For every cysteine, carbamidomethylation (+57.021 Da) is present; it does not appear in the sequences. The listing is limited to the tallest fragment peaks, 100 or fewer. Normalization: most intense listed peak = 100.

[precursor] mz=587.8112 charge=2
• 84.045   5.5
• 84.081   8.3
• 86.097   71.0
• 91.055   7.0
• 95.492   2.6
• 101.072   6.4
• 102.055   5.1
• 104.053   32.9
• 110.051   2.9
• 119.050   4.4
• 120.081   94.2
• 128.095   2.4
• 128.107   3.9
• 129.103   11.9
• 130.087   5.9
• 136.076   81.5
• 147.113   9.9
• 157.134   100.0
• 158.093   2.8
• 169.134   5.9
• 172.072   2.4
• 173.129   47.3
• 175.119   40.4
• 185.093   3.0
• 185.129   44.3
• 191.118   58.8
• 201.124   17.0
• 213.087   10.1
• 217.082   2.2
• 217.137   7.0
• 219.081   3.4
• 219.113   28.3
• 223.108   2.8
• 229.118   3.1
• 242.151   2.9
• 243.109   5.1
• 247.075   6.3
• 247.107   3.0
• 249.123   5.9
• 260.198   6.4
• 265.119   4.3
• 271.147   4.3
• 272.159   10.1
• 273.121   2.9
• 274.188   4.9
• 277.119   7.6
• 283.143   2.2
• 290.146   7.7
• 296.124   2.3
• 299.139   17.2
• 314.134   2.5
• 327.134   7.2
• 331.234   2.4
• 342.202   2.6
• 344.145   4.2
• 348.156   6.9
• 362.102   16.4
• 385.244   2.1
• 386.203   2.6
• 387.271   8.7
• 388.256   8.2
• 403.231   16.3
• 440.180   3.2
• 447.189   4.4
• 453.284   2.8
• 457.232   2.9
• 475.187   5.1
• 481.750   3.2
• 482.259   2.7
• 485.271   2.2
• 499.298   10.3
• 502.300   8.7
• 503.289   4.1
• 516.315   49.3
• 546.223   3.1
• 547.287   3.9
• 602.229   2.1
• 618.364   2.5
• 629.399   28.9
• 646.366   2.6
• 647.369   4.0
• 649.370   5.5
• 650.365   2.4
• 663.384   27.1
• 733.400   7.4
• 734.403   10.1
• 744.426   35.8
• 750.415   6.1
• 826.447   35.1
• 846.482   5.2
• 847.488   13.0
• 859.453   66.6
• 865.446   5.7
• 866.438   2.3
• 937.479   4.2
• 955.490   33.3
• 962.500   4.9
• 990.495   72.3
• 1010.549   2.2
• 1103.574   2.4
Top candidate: ALMDDILLDR
Estimated confidence: 99%
PTMs: none; Monoisotopic mass: 1173.6064 Da; Precursor error: +1.3 ppm; Matched intensity: 46%; Bond coverage: 9 of 9; Protein's organism: Segatella baroniae; Neutral mass: 1173.608 Da; Peptide ends: one end was not made by the enzyme; Order taken from the database: none
Matched peaks:
immonium L/I	86.097
immonium M	104.053
a2	157.134
y1-NH3	158.093
y1	175.119
b2	185.129
DI-CO internal	201.124
MD-CO internal	219.081
DI internal	229.118
MD internal	247.075
y2-NH3	273.121
y2	290.146
DIL internal	342.202
DDI internal	344.145
MDD internal	362.102
y3-NH3	386.203
y3	403.231
DDIL internal	457.232
LMDD internal	475.187
y4	516.315
b5	546.223
y5	629.399
y6	744.426
y7	859.453
y8	990.495
y9	1103.574

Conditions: The analysed material came from Segatella baroniae B14. Sample conditions: strain: B14; material: cells; medium: M2-B. Digestion protease: trypsin. Precursors were fragmented using HCD; instrument: Q Exactive HF.